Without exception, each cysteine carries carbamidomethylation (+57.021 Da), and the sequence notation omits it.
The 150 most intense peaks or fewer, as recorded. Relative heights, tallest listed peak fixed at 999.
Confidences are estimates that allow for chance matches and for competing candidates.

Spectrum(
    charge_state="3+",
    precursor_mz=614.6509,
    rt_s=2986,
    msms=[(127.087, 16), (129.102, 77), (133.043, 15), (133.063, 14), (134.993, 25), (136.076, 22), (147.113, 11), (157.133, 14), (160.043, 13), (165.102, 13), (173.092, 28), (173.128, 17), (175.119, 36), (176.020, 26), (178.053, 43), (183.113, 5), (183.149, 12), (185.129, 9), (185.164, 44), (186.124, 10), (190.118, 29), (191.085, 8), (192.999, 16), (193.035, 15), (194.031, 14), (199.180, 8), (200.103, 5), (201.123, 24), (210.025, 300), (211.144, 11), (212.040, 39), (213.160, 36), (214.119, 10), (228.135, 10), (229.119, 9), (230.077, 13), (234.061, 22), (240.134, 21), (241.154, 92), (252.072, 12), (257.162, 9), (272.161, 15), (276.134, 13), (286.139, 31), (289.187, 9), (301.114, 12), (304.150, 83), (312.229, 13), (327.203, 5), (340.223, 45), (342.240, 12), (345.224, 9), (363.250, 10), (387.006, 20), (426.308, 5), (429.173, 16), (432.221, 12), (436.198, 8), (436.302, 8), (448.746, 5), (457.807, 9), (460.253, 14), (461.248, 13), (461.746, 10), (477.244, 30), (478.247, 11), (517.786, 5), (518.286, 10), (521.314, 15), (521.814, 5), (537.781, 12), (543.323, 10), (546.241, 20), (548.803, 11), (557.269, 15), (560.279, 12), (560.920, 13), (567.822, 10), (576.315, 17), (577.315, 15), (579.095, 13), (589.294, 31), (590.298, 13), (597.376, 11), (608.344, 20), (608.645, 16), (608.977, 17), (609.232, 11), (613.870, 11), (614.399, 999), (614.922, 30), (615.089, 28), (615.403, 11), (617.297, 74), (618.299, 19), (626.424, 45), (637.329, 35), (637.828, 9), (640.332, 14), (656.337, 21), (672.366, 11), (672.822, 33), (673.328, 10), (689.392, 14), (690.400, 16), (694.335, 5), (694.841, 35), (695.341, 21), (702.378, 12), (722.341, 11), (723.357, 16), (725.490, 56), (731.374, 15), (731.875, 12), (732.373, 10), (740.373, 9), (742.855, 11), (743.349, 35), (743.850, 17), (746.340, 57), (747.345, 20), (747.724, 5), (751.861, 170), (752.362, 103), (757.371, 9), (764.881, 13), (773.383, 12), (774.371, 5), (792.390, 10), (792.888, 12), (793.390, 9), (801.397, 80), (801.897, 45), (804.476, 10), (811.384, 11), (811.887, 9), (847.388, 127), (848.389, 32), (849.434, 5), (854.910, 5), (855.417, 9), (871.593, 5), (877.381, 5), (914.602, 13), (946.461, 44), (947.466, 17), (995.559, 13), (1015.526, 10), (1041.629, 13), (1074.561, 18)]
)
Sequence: [+27.9949]-VLVNDAQKVTEGQQER
Estimated probability: 0.85
Runners-up: none
Chemical formula: C76H128N24O29 | Bond coverage: 13 of 15 | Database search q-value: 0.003 | Protein match: Transcription intermediary factor 1-beta (TRIM28, Q13263) | Location: 312-327
Annotation:
- y_1, 175.119
- y_3, 432.221
- y_4, 560.279
- y_5, 617.297
- y_6, 746.340
- y_7, 847.388
- y_8, 946.461
- y_9, 1074.561
- y_9^2, 537.781
- y_11^2, 637.329
- y_12^2, 694.841
- y_13^2, 751.861
- y_14^2, 801.397
- b_2, 241.154
- b_3, 340.223
- b_6, 640.332
- b_8^2, 448.746
- b_9, 995.559
- b_10^2, 548.803
- y_13-H2O^2, 742.855
- y_13-NH3^2, 743.349
- y_14-H2O^2, 792.390
- y_14-NH3^2, 792.888
- y_15-NH3^2, 849.434
- a_2, 213.160
- a_3, 312.229
- precursor-H2O^3, 608.645
- internal NDA, 301.114
- internal LVN, 327.203
- internal NDAQ, 429.173
- precursor-H2O^3 M+1, 608.977
- y_5 M+1, 618.299
- y_11^2 M+1, 637.828
- y_12^2 M+1, 695.341
- y_13-NH3^2 M+1, 743.850
- y_6 M+1, 747.345
- y_13^2 M+1, 752.362
- y_14-NH3^2 M+1, 793.390
- y_14^2 M+1, 801.897
- y_7 M+1, 848.389
- y_8 M+1, 947.466

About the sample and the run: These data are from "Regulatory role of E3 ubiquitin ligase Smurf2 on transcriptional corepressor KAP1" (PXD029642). Sample: Homo sapiens. Experimental condition: strain: HEK293T; material: cells; genotype: FLAG-KAP1 overexpression. Digestion enzyme: trypsin. Which instrument and fragmentation? Q Exactive and HCD.